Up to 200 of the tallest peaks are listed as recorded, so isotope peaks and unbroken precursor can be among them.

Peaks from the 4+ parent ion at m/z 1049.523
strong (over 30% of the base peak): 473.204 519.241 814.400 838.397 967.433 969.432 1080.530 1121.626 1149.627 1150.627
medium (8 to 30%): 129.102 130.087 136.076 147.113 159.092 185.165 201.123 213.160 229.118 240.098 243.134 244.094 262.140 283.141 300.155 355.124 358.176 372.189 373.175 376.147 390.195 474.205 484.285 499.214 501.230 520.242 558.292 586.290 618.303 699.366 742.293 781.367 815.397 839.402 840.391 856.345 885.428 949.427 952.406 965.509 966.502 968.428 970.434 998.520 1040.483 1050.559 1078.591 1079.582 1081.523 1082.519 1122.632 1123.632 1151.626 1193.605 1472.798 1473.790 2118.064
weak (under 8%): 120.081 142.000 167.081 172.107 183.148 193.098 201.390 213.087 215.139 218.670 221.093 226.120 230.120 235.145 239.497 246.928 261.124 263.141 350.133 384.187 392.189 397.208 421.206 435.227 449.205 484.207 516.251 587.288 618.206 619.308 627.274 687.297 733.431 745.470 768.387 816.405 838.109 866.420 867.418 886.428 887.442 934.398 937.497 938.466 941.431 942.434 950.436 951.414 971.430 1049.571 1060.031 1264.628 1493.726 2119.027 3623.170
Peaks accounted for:
ion	m/z
y1-H2O	129.102
y1-NH3	130.087
Imm-Y	136.076
y1	147.113
a2	185.165
int GY-CO	193.098
int ID-CO	201.123
b2	213.160
int EL-CO	215.139
int GY	221.093
int APG	226.120
int ID	229.118
int ID 13C	230.120
int YV-CO	235.145
int EL	243.134
int DQ	244.094
int PY	261.124
y2	262.140
int YV	263.141
int PGQ	283.141
int LDA	300.155
int EGY	350.133
int PPY	358.176
y3-H2O	372.189
y3-NH3	373.175
int PYD	376.147
int PGQT	384.187
y3	390.195
int EGYV	449.205
int PPYD	473.204
int PPYD 13C	474.205
b4	484.285
int PGQTD	499.214
y4-H2O	501.230
y4	519.241
int YVEQ	520.242
int PPYDI	586.290
int PPYDI 13C	587.288
y5	618.303
y5 13C	619.308
int PGQTDQ	627.274
y6	781.367
y7	838.397
y7 13C	839.402
y8-H2O	949.427
y8-H2O 13C	950.436
b9	965.509
y8	967.433
y8 13C	968.428
b10	1078.591
y9	1080.530
a11	1121.626
a11 13C	1122.632
a11 13C2	1123.632
b11	1149.627
b11 13C	1150.627
b11 13C2	1151.626
y10	1193.605
y11	1264.628
b20	2118.064
Assignment: VIDRPPSAELAPGQTDQDNLPPYDILDALLEGYVEQDK [strong, 90%]
Calculated monoisotopic mass: 4194.0645 Da
Bonds covered: 17 of 37
Precursor neutral mass: 4194.063 Da

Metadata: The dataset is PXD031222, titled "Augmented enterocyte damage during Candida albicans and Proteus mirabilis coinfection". Organisms in this study: Candida albicans and Proteus mirabilis HI4320. Recorded for this sample: strain: HI4320; medium: KBM cell culture medium; treatment: none (unconditioned medium); time: 5 h. Digest: trypsin. Recorded on Q Exactive HF.